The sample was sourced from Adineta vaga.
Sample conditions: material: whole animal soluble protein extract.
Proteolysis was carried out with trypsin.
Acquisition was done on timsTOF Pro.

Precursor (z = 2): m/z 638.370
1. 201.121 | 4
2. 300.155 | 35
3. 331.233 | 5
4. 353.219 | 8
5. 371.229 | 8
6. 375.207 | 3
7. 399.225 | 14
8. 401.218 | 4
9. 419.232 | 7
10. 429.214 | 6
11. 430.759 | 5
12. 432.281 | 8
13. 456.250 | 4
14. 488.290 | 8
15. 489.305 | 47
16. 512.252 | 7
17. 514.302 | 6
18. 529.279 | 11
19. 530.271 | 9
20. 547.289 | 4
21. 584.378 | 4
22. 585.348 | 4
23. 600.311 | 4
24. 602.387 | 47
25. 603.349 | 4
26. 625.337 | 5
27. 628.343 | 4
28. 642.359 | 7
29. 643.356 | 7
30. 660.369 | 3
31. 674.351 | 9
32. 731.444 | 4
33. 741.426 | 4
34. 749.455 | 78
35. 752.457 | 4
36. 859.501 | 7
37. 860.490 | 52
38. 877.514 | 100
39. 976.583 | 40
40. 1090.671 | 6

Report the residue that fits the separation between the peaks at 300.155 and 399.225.
The residue matching the gap of 99.070 is valine (V), residue mass 99.068.

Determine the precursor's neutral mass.
Computed: 1274.725 Da. Method: (m/z − 1.00728) × 2.

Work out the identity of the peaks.
y2-NH3 at 201.121, b3 at 300.155, y3 at 331.233, a4 at 371.229, b4 at 399.225, internal FLGT at 419.232, y4 at 432.281, internal LVQF at 488.290, y5 at 489.305, y6-H2O at 584.378, y6 at 602.387, b6 at 674.351, y7-H2O at 731.444, y7 at 749.455, y8-H2O at 859.501, y8-NH3 at 860.490, y8 at 877.514, y9 at 976.583

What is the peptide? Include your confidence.
ADLVQFLGTIAK
Match probability: 0.99

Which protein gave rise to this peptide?
Histidine kinase/HSP90-like ATPase domain-containing protein (EDS130_LOCUS9389, A0A813Z1U4, Adineta ricciae), residues 165 to 176 (not unique: other genes encoding it, 2).

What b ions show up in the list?
b3, b4 and b6.

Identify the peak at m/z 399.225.
m/z 399.225 represents b4, namely the first 4 residues (ADLV), charge 1+.

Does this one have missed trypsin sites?
It has none.